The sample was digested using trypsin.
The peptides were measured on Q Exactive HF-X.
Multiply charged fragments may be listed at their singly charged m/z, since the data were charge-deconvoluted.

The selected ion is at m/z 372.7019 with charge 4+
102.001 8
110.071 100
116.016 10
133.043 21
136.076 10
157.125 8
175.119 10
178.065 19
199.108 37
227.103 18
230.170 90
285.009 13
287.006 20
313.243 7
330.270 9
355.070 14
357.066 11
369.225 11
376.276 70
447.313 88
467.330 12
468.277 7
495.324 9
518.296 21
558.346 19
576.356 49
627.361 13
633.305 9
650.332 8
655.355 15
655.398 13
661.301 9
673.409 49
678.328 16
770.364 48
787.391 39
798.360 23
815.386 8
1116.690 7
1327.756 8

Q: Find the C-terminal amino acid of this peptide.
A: Lysine, written K.

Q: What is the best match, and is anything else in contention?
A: C[Carbamidomethyl]C[Carbamidomethyl]K[TMT6plex]HPEAK[TMT6plex]
Confidence: very high
Competing matches: none in contention

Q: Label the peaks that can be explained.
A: y1 = 376.276; y2 = 447.313; y3 = 576.356; y4 = 673.409; y7 = 1327.756; b3 = 678.328; b4 = 815.386; y3-H2O = 558.346; y4-H2O = 655.398; b3-NH3 = 661.301; b4-NH3 = 798.360; a1 = 133.043; a3 = 650.332; a4 = 787.391; PE-CO internal = 199.108; PE internal = 227.103; K[TMT6plex]H-CO internal = 467.330; K[TMT6plex]H internal = 495.324; C[Carbamidomethyl]K[TMT6plex] internal = 518.296; C[Carbamidomethyl]K[TMT6plex]H internal = 655.355; H immonium = 110.071; intact tag = 230.170

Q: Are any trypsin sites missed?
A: Missed cleavage count: 1; located after K3.

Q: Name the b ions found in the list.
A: b3 and b4.

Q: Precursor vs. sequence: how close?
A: Error in ppm: -0.4 (calculated m/z 372.7020).

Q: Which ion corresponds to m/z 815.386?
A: m/z: 815.386 | Ion: b4 | Description: the first 4 residues (CCKH), charge 1+